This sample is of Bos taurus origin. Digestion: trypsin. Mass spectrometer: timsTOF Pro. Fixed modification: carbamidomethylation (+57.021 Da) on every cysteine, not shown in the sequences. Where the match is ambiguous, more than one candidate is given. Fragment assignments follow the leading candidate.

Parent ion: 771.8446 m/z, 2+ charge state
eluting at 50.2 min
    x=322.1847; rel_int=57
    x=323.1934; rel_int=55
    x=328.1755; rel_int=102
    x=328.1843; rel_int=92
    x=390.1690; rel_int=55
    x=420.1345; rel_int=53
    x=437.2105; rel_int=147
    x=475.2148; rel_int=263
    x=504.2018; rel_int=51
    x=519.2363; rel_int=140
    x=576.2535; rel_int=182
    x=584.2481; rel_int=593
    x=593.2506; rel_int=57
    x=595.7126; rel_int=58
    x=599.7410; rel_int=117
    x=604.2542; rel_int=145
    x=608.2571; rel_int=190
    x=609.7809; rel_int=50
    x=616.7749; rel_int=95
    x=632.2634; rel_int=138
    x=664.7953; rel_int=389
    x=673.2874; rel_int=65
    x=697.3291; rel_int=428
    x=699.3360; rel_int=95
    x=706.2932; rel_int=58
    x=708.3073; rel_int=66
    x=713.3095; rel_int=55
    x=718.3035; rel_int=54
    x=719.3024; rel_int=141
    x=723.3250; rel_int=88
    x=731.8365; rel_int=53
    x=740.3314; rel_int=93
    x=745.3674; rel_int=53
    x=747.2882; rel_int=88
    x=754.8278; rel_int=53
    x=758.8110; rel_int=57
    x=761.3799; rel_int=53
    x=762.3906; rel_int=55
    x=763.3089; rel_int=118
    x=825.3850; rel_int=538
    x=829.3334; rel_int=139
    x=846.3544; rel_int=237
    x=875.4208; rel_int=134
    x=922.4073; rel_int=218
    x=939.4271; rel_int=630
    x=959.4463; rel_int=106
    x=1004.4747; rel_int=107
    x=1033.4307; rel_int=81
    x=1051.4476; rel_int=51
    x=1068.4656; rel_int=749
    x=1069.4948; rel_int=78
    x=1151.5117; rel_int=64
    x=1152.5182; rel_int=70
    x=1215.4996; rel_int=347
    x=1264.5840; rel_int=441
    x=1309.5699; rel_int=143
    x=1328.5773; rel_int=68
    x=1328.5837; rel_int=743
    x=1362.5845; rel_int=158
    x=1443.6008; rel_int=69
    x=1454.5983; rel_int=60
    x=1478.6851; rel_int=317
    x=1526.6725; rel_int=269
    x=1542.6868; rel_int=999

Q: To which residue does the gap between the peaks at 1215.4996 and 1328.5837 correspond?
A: Gap 113.0841: leucine or isoleucine (L/I), residue mass 113.0841.

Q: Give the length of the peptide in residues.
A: 12 residues in total.

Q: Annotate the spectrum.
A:
322.18  y2
437.21  y3
584.25  y4
697.33  y5
825.39  y6
939.43  y7
1068.47  y8
1215.50  y9
608.26  y9 2+
1328.58  y10
664.80  y10 2+
1443.60  y11
328.18  b3
475.21  b4
604.25  b5
718.30  b6
846.35  b7
959.45  b8
922.41  y7-NH3
1004.47  y8-CH4SO
1051.45  y8-NH3
1151.51  y9-CH4SO
576.25  y9-CH4SO 2+
599.74  y9-NH3 2+
1264.58  y10-CH4SO
713.31  y11-H2O 2+
829.33  b7-NH3
1542.69  parent
390.17  internal IM[+15.9949]E
1152.52  y9-CH4SO 13C

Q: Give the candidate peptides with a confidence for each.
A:
1. VDIM[+15.9949]ENQIM[+15.9949]DFR - 99%

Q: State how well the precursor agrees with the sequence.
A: The m/z should be 771.8500 in theory, so the error is -7.0 ppm.

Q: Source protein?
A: Glutathione S-transferase (GSTM3, Q2KIV8), residues 101 to 112.